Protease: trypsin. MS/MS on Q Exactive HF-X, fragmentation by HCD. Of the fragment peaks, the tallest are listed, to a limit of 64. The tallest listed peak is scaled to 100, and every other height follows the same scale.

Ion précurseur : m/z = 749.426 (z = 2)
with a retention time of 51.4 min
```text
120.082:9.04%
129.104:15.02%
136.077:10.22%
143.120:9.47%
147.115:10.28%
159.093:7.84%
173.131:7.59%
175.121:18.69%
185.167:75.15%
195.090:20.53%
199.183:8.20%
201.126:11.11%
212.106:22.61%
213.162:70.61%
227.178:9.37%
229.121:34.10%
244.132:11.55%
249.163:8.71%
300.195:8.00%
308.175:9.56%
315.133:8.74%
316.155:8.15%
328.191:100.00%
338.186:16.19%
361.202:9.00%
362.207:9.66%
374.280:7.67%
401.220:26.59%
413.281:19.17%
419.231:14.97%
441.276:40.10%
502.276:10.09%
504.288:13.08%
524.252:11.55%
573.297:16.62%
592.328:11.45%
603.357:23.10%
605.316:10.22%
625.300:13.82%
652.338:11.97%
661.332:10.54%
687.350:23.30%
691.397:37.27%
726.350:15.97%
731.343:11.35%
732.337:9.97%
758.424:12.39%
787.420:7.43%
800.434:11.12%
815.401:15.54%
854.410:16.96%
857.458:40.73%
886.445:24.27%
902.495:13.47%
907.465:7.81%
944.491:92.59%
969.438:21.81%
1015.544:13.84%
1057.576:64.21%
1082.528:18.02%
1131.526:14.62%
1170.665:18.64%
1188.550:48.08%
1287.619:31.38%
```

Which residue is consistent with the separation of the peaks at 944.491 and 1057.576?
Spacing 113.085 -> leucine or isoleucine (L/I), residue mass 113.084.

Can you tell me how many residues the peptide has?
It has 14 residues.

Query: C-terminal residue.
Residue: arginine (R).

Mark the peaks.
175.121 y1+
201.126 a2+
229.121 b2+
300.195 a3+
328.191 b3+
401.220 y3+
413.281 a4+
441.276 b4+
687.350 y6+
800.434 y7+
857.458 y8+
944.491 y9+
1057.576 y10+
1170.665 y11+

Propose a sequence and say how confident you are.
IDVIISGINATPER
Reliability: secure, 99%
Other possibilities: none
Looks chimeric with: GHIGLNVPNIM[Oxidation]LDQTTGEYR (3+), giving b2+ 195.090, b3+ 308.175, y2+ 338.186, y4+ 524.252, b6+ 592.328, y5+ 625.300, b7+ 691.397, y6+ 726.350, y7+ 854.410, b9+ 902.495, y8+ 969.438, y9+ 1082.528